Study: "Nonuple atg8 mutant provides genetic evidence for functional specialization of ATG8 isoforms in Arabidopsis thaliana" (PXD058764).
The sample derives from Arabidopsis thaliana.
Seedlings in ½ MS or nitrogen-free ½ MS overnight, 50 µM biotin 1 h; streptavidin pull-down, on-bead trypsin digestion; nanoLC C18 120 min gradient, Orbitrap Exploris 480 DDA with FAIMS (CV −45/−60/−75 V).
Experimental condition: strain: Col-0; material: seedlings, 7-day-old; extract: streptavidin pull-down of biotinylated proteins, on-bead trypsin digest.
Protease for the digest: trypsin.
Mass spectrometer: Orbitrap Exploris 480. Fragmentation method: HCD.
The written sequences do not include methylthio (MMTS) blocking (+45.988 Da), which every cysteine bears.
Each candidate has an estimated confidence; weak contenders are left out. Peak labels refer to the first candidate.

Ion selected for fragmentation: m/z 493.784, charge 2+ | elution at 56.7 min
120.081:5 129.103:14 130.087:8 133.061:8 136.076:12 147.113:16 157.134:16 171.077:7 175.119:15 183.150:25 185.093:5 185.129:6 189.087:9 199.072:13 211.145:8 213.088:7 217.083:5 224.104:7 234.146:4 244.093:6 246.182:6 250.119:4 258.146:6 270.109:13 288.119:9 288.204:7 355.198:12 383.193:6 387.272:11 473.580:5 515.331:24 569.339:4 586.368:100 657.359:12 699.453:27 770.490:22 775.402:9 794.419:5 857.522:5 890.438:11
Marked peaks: y(1) +R at 175.12; y(2) +I at 288.20; y(3) +V at 387.27; y(4) +Q at 515.33; y(5) +A at 586.37; y(6) +I at 699.45; y(7) +A at 770.49; y(8) +S at 857.52; b(2) +ES at 217.08; b(3) +A at 288.12; y(5)-NH3 at 569.34; b(2)-H2O at 199.07; b(3)-H2O at 270.11; b(4)-H2O at 383.19; a(2) at 189.09; int. AI-CO at 157.13; int. AI at 185.13
Best candidate: ESAIAQVIR, probability 0.99
Formula: C42H75N13O14
Matched intensity: 59%